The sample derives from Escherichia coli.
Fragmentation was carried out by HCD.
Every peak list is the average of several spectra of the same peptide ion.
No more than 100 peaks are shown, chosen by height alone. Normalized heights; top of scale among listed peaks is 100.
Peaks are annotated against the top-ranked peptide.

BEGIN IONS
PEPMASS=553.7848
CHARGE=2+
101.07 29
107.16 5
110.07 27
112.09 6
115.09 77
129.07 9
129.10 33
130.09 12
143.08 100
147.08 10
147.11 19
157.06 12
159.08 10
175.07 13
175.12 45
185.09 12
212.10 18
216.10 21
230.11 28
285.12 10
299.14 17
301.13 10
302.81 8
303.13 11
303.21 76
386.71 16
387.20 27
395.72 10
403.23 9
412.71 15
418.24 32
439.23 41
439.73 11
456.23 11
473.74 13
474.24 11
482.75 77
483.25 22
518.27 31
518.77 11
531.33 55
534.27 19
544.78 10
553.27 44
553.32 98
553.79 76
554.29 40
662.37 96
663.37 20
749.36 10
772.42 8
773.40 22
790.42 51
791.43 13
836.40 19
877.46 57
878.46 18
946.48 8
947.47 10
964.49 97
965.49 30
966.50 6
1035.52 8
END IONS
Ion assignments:
| m/z | ion |
|---|---|
| 101.07 | imm(Q) |
| 112.09 | imm(R-NH3) |
| 115.09 | a2 |
| 129.10 | y1-H2O |
| 130.09 | y1-NH3 |
| 143.08 | b2 |
| 147.08 | internal SS-CO |
| 147.11 | y1 |
| 157.06 | internal SS-H2O |
| 159.08 | internal AS |
| 175.07 | internal SS |
| 212.10 | b3-H2O |
| 216.10 | internal SQ |
| 230.11 | b3 |
| 285.12 | internal SSQ-H2O |
| 299.14 | b4-H2O |
| 303.13 | internal SSQ |
| 303.21 | y2 |
| 386.71 | y6-H2O++ |
| 387.20 | y6-NH3++ |
| 395.72 | y6++ |
| 418.24 | y3 |
| 439.23 | y7++ |
| 439.73 | y7++ 13C |
| 473.74 | y8-H2O++ |
| 474.24 | y8-NH3++ |
| 482.75 | y8++ |
| 483.25 | y8++ 13C |
| 518.27 | y9++ |
| 518.77 | y9++ 13C |
| 531.33 | y4 |
| 544.78 | parent-H2O++ |
| 553.79 | parent++ |
| 554.29 | parent++ 13C |
| 662.37 | y5 |
| 663.37 | y5 13C |
| 772.42 | y6-H2O |
| 773.40 | y6-NH3 |
| 790.42 | y6 |
| 791.43 | y6 13C |
| 877.46 | y7 |
| 878.46 | y7 13C |
| 946.48 | y8-H2O |
| 947.47 | y8-NH3 |
| 964.49 | y8 |
| 965.49 | y8 13C |
| 966.50 | y8 13C2 |
| 1035.52 | y9 |
Candidates, best first: {"AASSQMLDRK": "80%", "AASSQMLDKR": "10%"}